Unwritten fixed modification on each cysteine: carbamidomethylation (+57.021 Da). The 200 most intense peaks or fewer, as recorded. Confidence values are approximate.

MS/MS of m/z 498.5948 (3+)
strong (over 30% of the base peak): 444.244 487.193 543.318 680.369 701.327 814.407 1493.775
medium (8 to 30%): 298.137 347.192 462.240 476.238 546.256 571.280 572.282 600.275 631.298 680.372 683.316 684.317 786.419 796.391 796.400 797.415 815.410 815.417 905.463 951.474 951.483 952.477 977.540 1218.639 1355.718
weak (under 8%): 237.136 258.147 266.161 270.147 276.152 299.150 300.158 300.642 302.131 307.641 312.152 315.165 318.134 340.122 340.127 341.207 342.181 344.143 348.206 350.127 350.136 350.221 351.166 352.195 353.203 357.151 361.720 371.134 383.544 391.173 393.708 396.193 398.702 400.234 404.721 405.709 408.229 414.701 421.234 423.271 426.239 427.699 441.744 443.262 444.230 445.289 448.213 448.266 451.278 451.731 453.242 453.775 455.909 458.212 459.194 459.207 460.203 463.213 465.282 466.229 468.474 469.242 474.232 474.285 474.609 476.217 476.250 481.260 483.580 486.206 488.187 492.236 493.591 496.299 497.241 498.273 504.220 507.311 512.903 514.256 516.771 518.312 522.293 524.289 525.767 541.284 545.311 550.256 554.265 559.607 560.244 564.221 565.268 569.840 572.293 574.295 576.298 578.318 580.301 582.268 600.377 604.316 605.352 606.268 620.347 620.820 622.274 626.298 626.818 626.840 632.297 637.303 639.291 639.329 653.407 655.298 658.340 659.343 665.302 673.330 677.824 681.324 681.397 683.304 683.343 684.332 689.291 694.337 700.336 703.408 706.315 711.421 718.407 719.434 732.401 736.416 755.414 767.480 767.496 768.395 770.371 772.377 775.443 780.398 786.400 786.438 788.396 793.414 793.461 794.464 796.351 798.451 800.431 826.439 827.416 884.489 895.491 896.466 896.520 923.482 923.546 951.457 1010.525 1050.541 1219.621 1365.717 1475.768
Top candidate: HSDFITLHVPAQ[Deamidated]K
Probability correct: 95%
Modifications: deamidation on Q12 | Calculated mass: 1492.7674 Da | Mass error: -3.2 ppm | Bonds covered: 9 of 12 | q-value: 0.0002 | Observed mass: 1492.763 Da | Order not fixed by the main ion series: H1-D3, Q12-K13
Matched peaks:
mz,ion
276.152,y2
347.192,y3
444.244,y4
543.318,y5
680.372,y6
793.461,y7
340.127,b3
487.193,b4
600.275,b5
300.642,b5^2
701.327,b6
351.166,b6^2
814.407,b7
951.474,b8
476.238,b8^2
1050.541,b9
525.767,b9^2
574.295,b10^2
1218.639,b11
626.840,y11-NH3^2
582.268,b5-H2O
683.316,b6-H2O
796.400,b7-H2O
398.702,b7-H2O^2
516.771,b9-H2O^2
572.282,a5
673.330,a6
786.419,a7
1493.775,parent
237.136,int HV
298.137,int PAQ[Deamidated]
350.136,int SDF
350.221,int LHV
465.282,int ITLH
684.317,b6-H2O+i
815.410,b7+i
815.417,b7+i
952.477,b8+i

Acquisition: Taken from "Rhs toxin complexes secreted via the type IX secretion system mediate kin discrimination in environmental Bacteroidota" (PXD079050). Taxonomy: Chryseobacterium nematophagum. Experimental condition: material: culture supernatant (secreted proteins); time: overnight culture; extract: TCA precipitation. The digestion used trypsin. Instrument = timsTOF HT.